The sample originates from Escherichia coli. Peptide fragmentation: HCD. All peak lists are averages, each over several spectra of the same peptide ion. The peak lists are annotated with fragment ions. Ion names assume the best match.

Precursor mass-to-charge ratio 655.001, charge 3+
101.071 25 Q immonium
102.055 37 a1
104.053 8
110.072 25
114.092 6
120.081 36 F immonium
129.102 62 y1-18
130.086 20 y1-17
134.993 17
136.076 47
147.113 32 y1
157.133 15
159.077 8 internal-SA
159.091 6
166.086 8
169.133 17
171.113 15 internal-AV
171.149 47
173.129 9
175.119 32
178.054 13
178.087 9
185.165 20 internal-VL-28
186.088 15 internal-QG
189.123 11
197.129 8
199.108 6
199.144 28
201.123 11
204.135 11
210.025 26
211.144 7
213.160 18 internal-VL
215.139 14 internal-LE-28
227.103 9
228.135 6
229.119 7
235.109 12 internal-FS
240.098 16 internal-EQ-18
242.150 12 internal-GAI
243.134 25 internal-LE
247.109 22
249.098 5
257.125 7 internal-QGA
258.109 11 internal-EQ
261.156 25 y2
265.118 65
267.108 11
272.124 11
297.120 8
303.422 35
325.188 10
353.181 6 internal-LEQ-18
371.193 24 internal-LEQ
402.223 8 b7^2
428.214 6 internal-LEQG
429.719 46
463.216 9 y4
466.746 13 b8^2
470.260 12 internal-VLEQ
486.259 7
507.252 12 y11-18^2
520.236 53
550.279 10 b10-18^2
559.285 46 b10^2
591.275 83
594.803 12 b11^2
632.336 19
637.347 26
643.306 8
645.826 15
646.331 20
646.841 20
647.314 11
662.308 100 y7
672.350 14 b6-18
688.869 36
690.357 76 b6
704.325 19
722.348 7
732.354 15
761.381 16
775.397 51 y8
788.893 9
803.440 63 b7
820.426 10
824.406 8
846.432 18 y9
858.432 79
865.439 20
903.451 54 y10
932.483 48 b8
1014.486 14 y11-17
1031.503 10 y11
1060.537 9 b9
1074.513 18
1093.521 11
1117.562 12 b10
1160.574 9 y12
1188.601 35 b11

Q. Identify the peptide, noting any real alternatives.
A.
1. ERFSAVLEQGAIAAGSDNK (prob. 0.99)

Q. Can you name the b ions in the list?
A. b6, b7, b8, b9, b10 and b11.

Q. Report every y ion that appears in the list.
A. y1, y2, y4, y7, y8, y9, y10, y11 and y12.

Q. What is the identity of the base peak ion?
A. m/z: 662.308 | Ion: y7 | Description: the last 7 residues (AAGSDNK), charge 1+

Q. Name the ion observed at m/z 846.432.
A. The ion y9 accounts for m/z 846.432: the last 9 residues (AIAAGSDNK), charge 1+.